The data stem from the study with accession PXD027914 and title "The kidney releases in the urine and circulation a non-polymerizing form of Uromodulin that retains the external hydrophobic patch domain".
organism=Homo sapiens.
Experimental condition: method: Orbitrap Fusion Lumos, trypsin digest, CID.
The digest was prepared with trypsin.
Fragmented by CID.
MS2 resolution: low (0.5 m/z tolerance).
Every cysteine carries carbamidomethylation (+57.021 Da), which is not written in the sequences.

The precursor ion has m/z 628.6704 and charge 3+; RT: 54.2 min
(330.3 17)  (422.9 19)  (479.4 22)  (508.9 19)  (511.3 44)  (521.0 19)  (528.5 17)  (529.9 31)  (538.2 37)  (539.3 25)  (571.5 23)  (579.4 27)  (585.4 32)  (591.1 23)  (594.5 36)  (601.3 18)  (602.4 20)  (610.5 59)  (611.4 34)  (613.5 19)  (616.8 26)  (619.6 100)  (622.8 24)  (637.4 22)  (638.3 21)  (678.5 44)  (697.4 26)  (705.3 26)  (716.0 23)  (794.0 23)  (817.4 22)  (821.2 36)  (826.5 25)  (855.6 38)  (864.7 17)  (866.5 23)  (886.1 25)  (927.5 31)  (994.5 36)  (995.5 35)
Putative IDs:
1) LHINHN[Deamidated]NLTESVGPLPK 40%
2) LHINHNN[Deamidated]LTESVGPLPK 35%
3) LHIN[Deamidated]HNNLTESVGPLPK 20%
Measured neutral mass: 1882.989 Da
Ion assignments (best match):
y(5): 511.3
y(6): 610.5
y(7): 697.4
y(8): 826.5
y(9): 927.5
y(15) 2+: 817.4
y(16) 2+: 886.1
y(16) 3+: 591.1
b(7) 2+: 422.9
b(8) 2+: 479.4
b(9) 2+: 529.9
b(10) 2+: 594.5
b(13) 2+: 716.0
b(15) 2+: 821.2
b(12)-H2O 2+: 678.5
y(10) 2+ or b(9)-H2O 2+: 521.0
precursor-H2O 3+: 622.8